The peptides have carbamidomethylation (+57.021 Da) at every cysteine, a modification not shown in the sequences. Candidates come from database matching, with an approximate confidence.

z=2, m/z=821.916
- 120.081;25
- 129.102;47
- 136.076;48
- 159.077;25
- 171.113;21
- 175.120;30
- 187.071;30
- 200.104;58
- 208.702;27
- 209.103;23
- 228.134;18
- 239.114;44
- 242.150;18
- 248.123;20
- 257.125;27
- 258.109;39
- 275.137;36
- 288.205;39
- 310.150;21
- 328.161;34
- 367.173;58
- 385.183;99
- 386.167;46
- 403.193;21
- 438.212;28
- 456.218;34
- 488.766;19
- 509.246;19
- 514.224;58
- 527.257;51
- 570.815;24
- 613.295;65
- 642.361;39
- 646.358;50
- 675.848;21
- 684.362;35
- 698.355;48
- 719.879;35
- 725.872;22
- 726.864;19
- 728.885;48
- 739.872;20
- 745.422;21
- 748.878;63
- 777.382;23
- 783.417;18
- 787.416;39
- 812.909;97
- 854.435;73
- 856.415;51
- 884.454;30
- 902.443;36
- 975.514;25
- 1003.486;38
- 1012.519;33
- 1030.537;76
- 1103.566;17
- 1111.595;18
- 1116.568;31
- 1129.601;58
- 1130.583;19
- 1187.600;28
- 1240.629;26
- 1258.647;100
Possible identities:
  ADAQQVKDFIAAHTGA (0.99)
Modified residues: none
Intensity explained: 72%
Cleavages seen: 14 of 15
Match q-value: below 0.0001
Measured neutral mass: 1641.817 Da
Fragment ions:
imm. F: 120.081
a2: 159.077
b2: 187.071
AQ internal: 200.104
AH internal: 209.103
QV internal: 228.134
HT internal: 239.114
y3: 248.123
QQ internal: 257.125
b3: 258.109
AHT internal: 310.150
AQQ internal: 328.161
y4-H2O: 367.173
y4: 385.183
b4: 386.167
y5-H2O: 438.212
y5: 456.218
y6-H2O: 509.246
b5: 514.224
y6: 527.257
b6: 613.295
y13-H2O²⁺: 684.362
b13²⁺: 698.355
y14-H2O²⁺: 719.879
y14²⁺: 728.885
b14-H2O²⁺: 739.872
b14²⁺: 748.878
b15²⁺: 777.382
y8: 787.416
p-H2O²⁺: 812.909
b8: 856.415
y9: 902.443
b9: 1003.486
y10-H2O: 1012.519
y10: 1030.537
y11-H2O: 1111.595
b10: 1116.568
y11: 1129.601
b11: 1187.600
b12-H2O: 1240.629
b12: 1258.647

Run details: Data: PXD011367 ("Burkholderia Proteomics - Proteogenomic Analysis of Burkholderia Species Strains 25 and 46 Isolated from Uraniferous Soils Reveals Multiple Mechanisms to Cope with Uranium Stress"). In terms of species, the sample is from Burkholderia sp. H5.7(2011). Sample conditions: strain: SRS-46; genome: SAMN08567954; material: cells; treatment: untreated (no uranium); dose: 0 µM uranium; time: 1 day; medium: 4 M medium with 0.04% yeast extract. The proteins were cleaved with trypsin. Instrument | Q Exactive.